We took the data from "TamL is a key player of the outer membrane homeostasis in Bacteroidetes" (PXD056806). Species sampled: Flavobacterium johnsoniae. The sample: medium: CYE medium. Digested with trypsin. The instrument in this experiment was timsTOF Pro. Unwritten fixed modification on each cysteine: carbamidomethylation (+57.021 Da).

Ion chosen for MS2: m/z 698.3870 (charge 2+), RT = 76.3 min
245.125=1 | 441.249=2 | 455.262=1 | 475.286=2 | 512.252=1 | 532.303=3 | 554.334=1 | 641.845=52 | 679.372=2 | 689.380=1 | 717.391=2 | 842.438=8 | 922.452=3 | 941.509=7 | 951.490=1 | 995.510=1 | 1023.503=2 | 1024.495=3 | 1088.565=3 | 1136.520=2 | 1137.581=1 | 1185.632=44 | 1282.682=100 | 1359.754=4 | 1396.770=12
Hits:
  IPPFVYFGNTLK (prob. 0.99)
Calculated mass: 1394.7598 Da
Precursor mass error: -0.3 ppm
Share of listed intensity explained: 89%
Bond coverage: 8 of 11
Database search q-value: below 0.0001
From protein: DUF4249 domain-containing protein (SAMN05444388_101215, A0A1M5G1W4)
Protein positions: 92-103
Matched peaks: PF internal at 245.13; PPFV internal at 441.25; b4 at 455.26; y4 at 475.29; y5 at 532.30; b5 at 554.33; y11^2 at 641.85; y6 at 679.37; precursor-H2O^2 at 689.38; b6 at 717.39; y7 at 842.44; y8 at 941.51; y9 at 1088.57; y10 at 1185.63; y11 at 1282.68